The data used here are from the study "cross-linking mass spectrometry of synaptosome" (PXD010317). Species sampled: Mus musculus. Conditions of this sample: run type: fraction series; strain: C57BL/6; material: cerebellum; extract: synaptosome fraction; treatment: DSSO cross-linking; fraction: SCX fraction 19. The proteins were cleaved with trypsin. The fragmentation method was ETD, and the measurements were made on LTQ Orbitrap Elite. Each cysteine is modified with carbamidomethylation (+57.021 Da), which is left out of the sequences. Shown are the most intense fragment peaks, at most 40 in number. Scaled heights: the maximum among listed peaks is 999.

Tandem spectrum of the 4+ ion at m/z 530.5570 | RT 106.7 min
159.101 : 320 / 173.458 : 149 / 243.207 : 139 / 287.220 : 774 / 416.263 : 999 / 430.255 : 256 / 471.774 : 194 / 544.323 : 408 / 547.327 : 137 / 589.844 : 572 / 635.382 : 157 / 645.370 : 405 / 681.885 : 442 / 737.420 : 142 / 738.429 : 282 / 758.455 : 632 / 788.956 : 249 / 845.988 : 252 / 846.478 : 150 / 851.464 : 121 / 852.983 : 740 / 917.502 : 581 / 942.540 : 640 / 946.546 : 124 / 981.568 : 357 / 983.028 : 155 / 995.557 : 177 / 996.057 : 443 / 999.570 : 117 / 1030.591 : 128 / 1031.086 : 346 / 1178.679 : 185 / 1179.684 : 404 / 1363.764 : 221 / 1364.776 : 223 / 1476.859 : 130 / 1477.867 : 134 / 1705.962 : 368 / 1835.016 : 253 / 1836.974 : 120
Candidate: LREQTLSPTIINGLHSIAR
Assignment confidence: high
Calculated monoisotopic mass: 2118.1909 Da | Mass error: +3.8 ppm | Cleavages seen: 11 of 18 | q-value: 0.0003 | From protein: Protein transport protein Sec31A (Sec31a, Q3UPL0) | Stretches of unproven order: S7-P8, T9-I11, G13-H15, S16-A18
Assigned peaks:
mz,ion
159.101,z1
287.220,c2
416.263,c3
430.255,z4
471.774,c8++
544.323,c4
589.844,z11++
635.382,c11++
645.370,c5
681.885,z13++
737.420,z7
738.429,z14++
758.455,c6
788.956,z15++
845.988,c15++
851.464,z8
852.983,z16++
917.502,z17++
942.540,c8
981.568,c18++
995.557,z18++
1178.679,z11
1179.684,z11+H
1476.859,z14+H
1477.867,z14+H iso1
1705.962,z16+H
1835.016,z17+H